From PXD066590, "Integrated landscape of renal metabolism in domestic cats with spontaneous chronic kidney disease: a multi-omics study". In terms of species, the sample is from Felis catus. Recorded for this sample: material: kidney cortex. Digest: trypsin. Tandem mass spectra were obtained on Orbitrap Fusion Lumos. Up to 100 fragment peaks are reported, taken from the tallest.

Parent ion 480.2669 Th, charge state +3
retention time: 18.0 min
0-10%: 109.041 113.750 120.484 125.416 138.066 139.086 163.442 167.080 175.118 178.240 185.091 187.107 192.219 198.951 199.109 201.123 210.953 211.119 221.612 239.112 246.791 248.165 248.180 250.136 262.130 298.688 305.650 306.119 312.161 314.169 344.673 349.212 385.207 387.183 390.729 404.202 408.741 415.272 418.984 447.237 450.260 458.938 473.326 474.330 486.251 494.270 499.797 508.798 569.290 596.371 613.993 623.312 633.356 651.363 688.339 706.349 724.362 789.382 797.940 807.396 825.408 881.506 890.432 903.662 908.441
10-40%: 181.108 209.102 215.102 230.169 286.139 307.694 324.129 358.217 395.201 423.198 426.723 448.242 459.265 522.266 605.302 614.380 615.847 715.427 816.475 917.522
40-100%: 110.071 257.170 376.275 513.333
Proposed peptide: HADVVTTTTHK[+229.1629]
ID confidence: 99%
Monoisotopic mass: 1437.7779 Da
Mass error: +0.7 ppm
Explained intensity: 81%
Backbone bonds with an ion: 10 of 10
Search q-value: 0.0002
Protein: Serine hydroxymethyltransferase (SHMT2, A0ABI7YGU1)
Species: Felis catus
Residues the ladder does not order: none
Fragment ions: imm. H = 110.071; y1 = 376.275; y2 = 513.333; y2^2 = 257.170; b2 = 209.102; y3 = 614.380; b5 = 522.266; b4 = 423.198; y4 = 715.427; a2 = 181.108; cleaved tag = 230.169; y5 = 816.475; y6 = 917.522; internal ADV = 286.139; y3^2 = 307.694; b6-H2O = 605.302; b3 = 324.129; internal DV = 215.102; a4 = 395.201; y6^2 = 459.265; y4^2 = 358.217; y9^2 = 615.847; internal DV-CO = 187.107; y7^2 = 508.798; b6 = 623.312; b3-H2O = 306.119; b7-H2O = 706.349; y10^2 = 651.363; a5 = 494.270; y3-H2O^2 = 298.688; b8-H2O = 807.396; b9-H2O = 908.441; internal DVV = 314.169; internal TH = 239.112; y6-H2O^2 = 450.260; b7 = 724.362; b6^2 = 312.161; y5^2 = 408.741; b8 = 825.408; y4-H2O^2 = 349.212; internal ADVV = 385.207; y7-H2O^2 = 499.797; y3-H2O = 596.371; internal VT = 201.123; b8-H2O^2 = 404.202; internal TH-CO = 211.119